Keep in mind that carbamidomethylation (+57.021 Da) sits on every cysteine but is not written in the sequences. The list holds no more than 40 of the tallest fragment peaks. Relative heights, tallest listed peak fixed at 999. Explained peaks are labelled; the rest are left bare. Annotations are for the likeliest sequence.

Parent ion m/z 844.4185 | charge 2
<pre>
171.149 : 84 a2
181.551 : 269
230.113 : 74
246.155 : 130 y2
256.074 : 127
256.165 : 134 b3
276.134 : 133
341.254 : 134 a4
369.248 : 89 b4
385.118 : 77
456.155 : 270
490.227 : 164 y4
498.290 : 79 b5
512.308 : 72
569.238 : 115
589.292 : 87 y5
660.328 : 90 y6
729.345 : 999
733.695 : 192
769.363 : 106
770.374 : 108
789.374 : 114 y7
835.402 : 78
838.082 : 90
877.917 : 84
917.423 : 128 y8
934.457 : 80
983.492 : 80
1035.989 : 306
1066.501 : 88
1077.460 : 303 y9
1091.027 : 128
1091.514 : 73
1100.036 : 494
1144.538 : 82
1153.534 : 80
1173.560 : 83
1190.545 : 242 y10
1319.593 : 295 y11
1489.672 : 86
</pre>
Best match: VVGIELCQEAVEDAR
Match confidence: 0.99
Alternative assignments: none
Matched intensity: 32%
Bonds covered: 10 of 14
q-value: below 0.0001
Protein's organism: Mus musculus
Measured neutral mass: 1686.822 Da
Order taken from the database: V1-G3, E12-D13, A14-R15

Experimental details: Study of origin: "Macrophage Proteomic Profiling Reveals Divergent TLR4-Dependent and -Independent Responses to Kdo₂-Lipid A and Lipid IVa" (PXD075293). Sample from Mus musculus. Digested with trypsin. Instrument: LTQ Orbitrap Elite; fragmentation: HCD.